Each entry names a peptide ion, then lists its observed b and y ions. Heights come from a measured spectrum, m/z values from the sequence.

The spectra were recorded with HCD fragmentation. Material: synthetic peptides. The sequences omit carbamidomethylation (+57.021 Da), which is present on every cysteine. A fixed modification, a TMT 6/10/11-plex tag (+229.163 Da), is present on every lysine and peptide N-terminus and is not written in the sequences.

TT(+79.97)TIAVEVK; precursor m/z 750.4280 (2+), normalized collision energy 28
331.218[190] = b1
376.276[460] = y1
475.344[300] = y2
512.232[330] = b2
604.387[260] = y3
613.280[40] = b3
703.455[260] = y4
726.364[180] = b4
774.492[539] = y5
797.401[130] = b5
887.576[280] = y6
896.469[120] = b6
988.624[999] = y7
1025.512[120] = b7
1124.580[90] = b8

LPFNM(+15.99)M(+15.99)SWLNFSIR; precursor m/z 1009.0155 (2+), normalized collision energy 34
175.119[104] = y1
288.203[30] = y2
343.254[999] = b1
375.235[45] = y3
440.307[15] = b2
522.303[30] = y4
587.375[30] = b3
636.346[60] = y5
701.418[45] = b4
749.430[45] = y6
837.892[104] = y13++
935.510[60] = y7
1022.542[45] = y8
1674.777[15] = y13

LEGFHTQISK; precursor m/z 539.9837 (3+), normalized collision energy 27
232.158[20] = y2++
343.254[20] = b1
352.729[20] = y4++
376.276[150] = y1
403.253[90] = y5++
407.226[549] = b5++
457.750[619] = b6++
463.308[999] = y2
471.782[110] = y6++
472.297[80] = b2
521.780[839] = b7++
529.318[60] = b3
573.827[40] = y8++
576.392[819] = y3
578.322[420] = b8++
621.838[70] = b9++
638.348[30] = y9++
676.387[480] = b4
704.450[500] = y4
805.498[340] = y5
813.446[290] = b5
914.493[50] = b6

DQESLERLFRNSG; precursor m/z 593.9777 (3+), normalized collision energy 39
163.071[280] = y2
277.114[120] = y3
345.197[639] = b1
425.238[519] = y7++
433.215[160] = y4
473.256[799] = b2
544.283[599] = b7++
546.301[160] = y9++
580.284[519] = y5
589.817[759] = y10++
600.825[160] = b8++
602.298[999] = b3
654.339[80] = y11++
674.359[240] = b9++
689.330[919] = b4
693.368[559] = y6
718.368[959] = y12++
802.414[360] = b5
931.457[200] = b6

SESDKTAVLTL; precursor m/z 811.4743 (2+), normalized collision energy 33
233.150[60] = y2
317.202[40] = b1
346.234[10] = y3
446.245[50] = b2
503.284[40] = b5++
533.277[10] = b3
553.808[100] = b6++
589.327[500] = b7++
638.861[999] = b8++
648.304[200] = b4
695.403[949] = b9++
745.927[460] = b10++
974.645[70] = y7
1176.704[20] = y9
1177.646[30] = b7
1276.715[20] = b8

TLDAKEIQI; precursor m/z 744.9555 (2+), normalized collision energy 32
260.160[40] = y2
331.218[180] = b1
444.302[110] = b2
494.316[120] = b5++
558.837[629] = b6++
559.329[789] = b3
615.379[739] = b7++
630.366[60] = b4
679.408[999] = b8++
859.545[40] = y5
930.582[330] = y6
987.624[70] = b5
1045.609[80] = y7
1116.667[80] = b6
1158.693[80] = y8
1229.751[30] = b7

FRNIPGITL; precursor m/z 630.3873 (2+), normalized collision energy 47
132.102[489] = y1
233.150[766] = y2
377.239[425] = b1
380.737[234] = b4++
429.263[383] = b5++
457.774[999] = b6++
500.308[786] = y5
514.316[64] = b7++
533.340[298] = b2
647.383[489] = b3
760.467[191] = b4
857.519[85] = b5
914.541[595] = b6

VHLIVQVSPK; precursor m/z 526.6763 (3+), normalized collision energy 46
233.652[140] = b2++
237.168[90] = y2++
290.194[140] = b3++
329.239[280] = b1
346.736[60] = b4++
376.276[340] = y1
466.298[999] = b2
473.328[410] = y2
560.361[150] = y3
579.382[500] = b3
659.429[50] = y4
692.466[140] = b4
787.488[10] = y5
791.534[40] = b5

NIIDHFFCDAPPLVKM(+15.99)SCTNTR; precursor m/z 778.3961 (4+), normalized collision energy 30
175.119[67] = y1
411.737[999] = b5++
457.297[44] = b2
485.271[688] = b6++
550.295[222] = y12+++
558.806[333] = b7++
570.381[67] = b3
621.810[22] = y8++
638.821[155] = b8++
671.344[22] = y9++
685.408[577] = b4
696.334[577] = b9++
731.853[422] = b10++
742.743[89] = b15+++
776.413[178] = y11++
780.379[44] = b11++
809.392[67] = y18+++
822.467[377] = b5
824.939[799] = y12++
860.458[355] = y13++
917.971[244] = y14++
969.536[67] = b6
997.987[466] = y15++
1071.521[511] = y16++
1145.055[111] = y17++
1391.661[22] = b9
1462.699[44] = b10

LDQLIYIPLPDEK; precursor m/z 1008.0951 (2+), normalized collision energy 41
343.254[170] = b1
376.276[310] = y1
458.281[939] = b2
505.318[629] = y2
586.340[899] = b3
620.345[50] = y3
699.424[999] = b4
717.398[989] = y4
812.508[789] = b5
830.482[90] = y5
927.535[569] = y6
975.571[509] = b6
1040.619[60] = y7
1088.655[130] = b7
1203.682[30] = y8
1316.766[10] = y9